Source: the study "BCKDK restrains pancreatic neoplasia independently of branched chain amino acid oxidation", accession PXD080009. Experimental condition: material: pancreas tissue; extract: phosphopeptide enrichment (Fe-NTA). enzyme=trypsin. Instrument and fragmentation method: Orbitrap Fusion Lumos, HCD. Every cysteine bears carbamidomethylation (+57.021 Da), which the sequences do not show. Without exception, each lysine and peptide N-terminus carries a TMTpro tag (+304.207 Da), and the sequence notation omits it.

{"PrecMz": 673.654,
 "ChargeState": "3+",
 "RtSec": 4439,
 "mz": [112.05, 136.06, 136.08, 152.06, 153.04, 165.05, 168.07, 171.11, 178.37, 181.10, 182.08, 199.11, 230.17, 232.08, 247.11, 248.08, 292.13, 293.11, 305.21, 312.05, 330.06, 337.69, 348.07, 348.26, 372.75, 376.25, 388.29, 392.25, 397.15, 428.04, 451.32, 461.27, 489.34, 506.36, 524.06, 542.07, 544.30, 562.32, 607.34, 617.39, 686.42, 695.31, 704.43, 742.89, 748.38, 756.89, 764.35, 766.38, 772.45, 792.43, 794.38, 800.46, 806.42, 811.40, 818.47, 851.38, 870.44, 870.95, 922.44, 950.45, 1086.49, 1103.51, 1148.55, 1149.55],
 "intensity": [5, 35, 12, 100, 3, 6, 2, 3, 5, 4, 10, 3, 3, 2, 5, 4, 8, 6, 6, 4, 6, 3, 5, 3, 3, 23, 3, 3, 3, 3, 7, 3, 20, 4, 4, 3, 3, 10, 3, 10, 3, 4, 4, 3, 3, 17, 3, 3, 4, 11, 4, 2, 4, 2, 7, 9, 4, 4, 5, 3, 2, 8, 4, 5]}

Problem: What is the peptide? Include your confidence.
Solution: ALQSNPS[Phospho]ERENVQY, probability 99%

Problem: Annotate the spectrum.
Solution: {"y1": 182.08, "b1": 376.25, "b2": 489.34, "b3": 617.39, "b4": 704.43, "b5": 818.47, "y2-18": 292.13, "y2-17": 293.11, "y9-98": 1103.51, "b4-18": 686.42, "b5-18": 800.46, "b11-98^2": 756.89, "b12-98^2": 806.42, "a1": 348.26, "immonium Y": 136.08, "whole tag": 305.21}

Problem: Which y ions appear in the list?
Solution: y1.